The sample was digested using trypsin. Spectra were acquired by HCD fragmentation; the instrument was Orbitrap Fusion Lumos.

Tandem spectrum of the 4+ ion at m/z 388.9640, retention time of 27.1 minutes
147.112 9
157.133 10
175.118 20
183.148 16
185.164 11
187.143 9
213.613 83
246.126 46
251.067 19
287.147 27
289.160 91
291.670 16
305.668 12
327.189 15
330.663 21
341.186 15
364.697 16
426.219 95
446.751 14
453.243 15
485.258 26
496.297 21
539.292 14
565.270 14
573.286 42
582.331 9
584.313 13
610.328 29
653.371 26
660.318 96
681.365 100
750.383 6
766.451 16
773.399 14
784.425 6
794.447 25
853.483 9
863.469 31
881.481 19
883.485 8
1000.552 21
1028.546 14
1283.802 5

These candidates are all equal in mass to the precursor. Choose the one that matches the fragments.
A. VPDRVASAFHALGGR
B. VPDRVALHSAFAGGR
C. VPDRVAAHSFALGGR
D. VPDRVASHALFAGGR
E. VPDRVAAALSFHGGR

E, i.e. VPDRVAAALSFHGGR. The b and y ion matches total 3 for A, 3 for B, 3 for C, 3 for D and 10 for E.

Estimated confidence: confident
Annotation:
175.12 → y1
289.16 → y3
426.22 → y4
213.61 → y4++
573.29 → y5
287.15 → y5++
660.32 → y6
330.66 → y6++
773.40 → y7
485.26 → y14+++
539.29 → internal PDRVA
610.33 → internal PDRVAA